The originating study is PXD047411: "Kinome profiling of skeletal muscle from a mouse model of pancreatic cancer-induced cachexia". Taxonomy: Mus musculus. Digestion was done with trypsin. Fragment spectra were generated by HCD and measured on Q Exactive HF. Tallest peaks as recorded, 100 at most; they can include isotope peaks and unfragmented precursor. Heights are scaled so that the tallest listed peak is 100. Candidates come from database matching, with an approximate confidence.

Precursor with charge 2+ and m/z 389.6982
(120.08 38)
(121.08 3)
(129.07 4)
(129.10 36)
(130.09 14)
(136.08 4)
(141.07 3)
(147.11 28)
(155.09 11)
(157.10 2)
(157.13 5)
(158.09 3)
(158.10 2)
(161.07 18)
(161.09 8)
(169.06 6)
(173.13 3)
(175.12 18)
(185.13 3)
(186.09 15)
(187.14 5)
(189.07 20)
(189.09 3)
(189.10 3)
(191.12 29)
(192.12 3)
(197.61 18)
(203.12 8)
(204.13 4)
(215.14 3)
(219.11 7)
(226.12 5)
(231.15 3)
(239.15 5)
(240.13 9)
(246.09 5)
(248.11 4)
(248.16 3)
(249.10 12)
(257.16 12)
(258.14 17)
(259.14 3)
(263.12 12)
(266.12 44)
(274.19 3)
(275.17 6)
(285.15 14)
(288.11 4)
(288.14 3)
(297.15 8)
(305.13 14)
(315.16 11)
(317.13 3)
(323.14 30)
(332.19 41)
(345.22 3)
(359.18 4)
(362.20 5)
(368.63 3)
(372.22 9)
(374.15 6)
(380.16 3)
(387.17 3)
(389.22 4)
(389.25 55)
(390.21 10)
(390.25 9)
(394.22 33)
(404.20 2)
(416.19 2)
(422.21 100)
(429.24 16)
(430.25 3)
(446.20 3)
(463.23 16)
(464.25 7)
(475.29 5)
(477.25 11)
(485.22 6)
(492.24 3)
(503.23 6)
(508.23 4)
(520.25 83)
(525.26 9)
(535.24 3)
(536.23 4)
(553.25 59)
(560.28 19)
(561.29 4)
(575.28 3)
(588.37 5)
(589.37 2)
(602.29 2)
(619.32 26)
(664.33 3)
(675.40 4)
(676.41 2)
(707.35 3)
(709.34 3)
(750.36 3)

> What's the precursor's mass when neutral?
777.382 Da, where the mass equals 2 times (m/z − 1.00728).

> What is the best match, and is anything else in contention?
AFMGPQK
Probability: 0.99

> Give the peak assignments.
| m/z | ion |
|---|---|
| 120.08 | imm. F |
| 121.08 | imm. F isotope |
| 129.10 | y1-H2O+ |
| 130.09 | y1-NH3+ |
| 147.11 | y1+ |
| 191.12 | a2+ |
| 192.12 | a2+ isotope |
| 219.11 | b2+ |
| 257.16 | y2-H2O+ |
| 258.14 | y2-NH3+ |
| 275.17 | y2+ |
| 372.22 | y3+ |
| 429.24 | y4+ |
| 430.25 | y4+ isotope |
| 560.28 | y5+ |
| 561.29 | y5+ isotope |
| 707.35 | y6+ |